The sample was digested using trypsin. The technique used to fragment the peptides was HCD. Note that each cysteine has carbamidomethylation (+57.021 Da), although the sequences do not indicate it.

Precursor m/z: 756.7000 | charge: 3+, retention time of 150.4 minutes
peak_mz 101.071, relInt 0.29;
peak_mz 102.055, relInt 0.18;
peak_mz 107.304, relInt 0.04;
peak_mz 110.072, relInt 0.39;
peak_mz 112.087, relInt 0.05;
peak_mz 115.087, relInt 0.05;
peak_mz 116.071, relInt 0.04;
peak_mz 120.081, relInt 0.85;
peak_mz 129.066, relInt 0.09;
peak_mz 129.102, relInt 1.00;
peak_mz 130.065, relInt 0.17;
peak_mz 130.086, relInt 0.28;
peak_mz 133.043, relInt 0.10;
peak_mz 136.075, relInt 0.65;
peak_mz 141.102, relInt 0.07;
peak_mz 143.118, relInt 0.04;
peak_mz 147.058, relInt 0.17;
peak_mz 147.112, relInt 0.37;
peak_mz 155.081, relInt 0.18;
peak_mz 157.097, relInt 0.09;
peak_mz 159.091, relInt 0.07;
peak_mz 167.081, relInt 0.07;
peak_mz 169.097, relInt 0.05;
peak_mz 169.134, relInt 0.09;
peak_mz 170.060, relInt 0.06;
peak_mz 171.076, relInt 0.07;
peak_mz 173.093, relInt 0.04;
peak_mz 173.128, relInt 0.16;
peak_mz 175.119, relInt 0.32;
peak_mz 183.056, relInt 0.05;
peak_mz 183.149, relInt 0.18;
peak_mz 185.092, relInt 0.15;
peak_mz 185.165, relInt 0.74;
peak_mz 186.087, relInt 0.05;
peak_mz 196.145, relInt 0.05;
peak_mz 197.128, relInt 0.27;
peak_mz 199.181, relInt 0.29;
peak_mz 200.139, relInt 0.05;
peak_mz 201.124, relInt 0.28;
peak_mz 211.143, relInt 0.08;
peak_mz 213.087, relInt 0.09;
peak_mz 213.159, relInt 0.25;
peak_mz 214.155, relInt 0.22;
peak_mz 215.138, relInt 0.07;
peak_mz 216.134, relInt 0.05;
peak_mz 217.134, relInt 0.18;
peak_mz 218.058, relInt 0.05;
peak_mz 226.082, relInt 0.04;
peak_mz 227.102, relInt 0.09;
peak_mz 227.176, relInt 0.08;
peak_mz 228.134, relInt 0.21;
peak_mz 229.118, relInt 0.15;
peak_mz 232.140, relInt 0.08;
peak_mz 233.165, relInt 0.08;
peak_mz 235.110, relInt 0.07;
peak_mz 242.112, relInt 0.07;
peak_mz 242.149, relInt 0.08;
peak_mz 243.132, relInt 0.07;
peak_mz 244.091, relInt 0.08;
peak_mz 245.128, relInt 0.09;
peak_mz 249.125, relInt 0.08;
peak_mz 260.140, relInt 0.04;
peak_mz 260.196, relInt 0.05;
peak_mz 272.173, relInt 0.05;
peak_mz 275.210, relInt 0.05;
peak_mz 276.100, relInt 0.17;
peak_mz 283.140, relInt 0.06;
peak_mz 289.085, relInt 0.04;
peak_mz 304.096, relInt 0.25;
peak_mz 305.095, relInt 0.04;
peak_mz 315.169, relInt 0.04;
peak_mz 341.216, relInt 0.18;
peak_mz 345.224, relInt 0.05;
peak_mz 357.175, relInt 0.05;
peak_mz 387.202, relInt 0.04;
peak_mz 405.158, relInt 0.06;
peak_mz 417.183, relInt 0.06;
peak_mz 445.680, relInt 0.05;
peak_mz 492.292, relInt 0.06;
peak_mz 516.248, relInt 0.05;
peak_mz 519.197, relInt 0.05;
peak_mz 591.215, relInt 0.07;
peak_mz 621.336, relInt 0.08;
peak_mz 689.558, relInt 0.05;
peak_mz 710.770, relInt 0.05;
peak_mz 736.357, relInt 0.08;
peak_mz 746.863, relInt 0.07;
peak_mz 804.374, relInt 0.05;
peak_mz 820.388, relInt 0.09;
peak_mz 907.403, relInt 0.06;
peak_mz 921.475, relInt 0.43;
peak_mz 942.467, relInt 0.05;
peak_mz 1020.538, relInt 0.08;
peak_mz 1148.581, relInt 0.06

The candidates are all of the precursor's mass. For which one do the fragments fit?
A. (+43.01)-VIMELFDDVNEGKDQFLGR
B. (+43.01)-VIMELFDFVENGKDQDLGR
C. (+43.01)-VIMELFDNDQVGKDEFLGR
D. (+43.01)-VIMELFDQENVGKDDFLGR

The answer is (+43.01)-VIMELFDNDQVGKDEFLGR, option C. The counts of b and y ions that match are 8 for A, 7 for B, 12 for C and 8 for D.

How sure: 90%
Interpreted peaks: 101.07 is Q immonium, 102.06 is E immonium, 112.09 is R-NH3 immonium, 115.09 is a1, 120.08 is F immonium, 175.12 is y1, 232.14 is y2, 345.22 is y3, 387.20 is b3, 492.29 is y4, 516.25 is b4, 621.34 is y5, 736.36 is y6, 746.86 is y13++, 820.39 is y14++, 921.48 is y8, 1020.54 is y9